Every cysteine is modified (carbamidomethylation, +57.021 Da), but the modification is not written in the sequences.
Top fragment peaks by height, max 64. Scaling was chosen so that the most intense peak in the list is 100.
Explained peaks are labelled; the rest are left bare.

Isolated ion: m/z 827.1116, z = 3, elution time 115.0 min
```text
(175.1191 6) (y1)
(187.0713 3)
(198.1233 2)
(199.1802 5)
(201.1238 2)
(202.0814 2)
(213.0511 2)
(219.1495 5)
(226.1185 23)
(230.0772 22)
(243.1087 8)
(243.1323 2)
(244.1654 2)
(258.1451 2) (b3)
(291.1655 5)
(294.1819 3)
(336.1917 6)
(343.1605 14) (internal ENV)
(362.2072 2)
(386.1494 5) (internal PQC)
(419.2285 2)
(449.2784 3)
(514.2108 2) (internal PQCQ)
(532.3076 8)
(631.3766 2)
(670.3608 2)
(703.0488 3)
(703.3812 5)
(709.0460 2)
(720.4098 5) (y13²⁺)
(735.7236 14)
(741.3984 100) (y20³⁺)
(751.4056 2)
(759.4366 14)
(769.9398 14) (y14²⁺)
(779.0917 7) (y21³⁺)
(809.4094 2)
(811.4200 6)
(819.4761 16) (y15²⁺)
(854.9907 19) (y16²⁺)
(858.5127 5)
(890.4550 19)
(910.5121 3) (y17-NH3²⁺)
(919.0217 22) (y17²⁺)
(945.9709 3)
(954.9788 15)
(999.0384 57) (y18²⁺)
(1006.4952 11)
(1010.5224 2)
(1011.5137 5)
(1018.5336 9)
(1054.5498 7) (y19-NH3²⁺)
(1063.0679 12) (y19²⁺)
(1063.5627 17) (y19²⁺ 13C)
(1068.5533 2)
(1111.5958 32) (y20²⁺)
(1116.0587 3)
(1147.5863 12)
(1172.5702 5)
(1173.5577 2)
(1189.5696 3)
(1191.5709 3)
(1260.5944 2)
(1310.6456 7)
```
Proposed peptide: SGLPQCQAVVNLAGENVLNALRR
How sure: highly likely, 90%
Chemical formula: C104H179N35O33S | Monoisotopic mass: 2478.3125 Da | Matched intensity: 56% | Cleavages seen: 10 of 22 | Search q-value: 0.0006 | Protein's organism: Nematostella vectensis | Order taken from the database: S1-G2, N11-R22

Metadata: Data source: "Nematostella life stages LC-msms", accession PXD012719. The sample analysed here came from Nematostella vectensis. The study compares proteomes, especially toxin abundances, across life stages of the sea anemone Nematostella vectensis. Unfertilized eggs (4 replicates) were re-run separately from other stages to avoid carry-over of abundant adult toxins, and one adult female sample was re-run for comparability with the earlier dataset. The digestion used trypsin. MS2 spectra: HCD, acquired on Q Exactive.